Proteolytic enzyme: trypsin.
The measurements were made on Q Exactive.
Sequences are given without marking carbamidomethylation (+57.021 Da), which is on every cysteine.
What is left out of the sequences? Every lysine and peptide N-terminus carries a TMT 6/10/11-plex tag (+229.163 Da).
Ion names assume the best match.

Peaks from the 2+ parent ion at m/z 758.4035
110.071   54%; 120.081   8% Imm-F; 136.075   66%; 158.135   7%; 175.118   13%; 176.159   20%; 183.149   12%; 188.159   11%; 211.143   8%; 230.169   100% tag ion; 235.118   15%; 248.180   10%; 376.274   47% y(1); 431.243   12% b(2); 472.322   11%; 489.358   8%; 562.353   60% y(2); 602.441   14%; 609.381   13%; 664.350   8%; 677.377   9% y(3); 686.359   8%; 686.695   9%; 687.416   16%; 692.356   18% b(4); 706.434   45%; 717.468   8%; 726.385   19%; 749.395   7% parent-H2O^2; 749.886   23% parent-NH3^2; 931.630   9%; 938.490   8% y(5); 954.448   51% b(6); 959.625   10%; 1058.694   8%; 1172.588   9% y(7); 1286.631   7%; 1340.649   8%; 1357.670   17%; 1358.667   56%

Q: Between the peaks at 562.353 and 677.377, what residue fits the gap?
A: A difference of 115.024 is observed; it matches aspartate (D), residue mass 115.027.

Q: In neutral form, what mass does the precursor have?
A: The value is 1514.792 Da, the product of (m/z − 1.00728) and 2.

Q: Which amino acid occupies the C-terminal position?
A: The residue is lysine (K).

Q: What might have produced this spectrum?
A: NSFNFDWK (prob. 99%)

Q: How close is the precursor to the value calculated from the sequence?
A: That is an error of +0.1 ppm, since the calculated m/z is 758.4035.

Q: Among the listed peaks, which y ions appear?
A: y1, y2, y3, y5 and y7.

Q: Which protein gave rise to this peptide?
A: MAM domain-containing protein (NEMVEDRAFT_v1g199073, A7RM00), residues 60 to 67.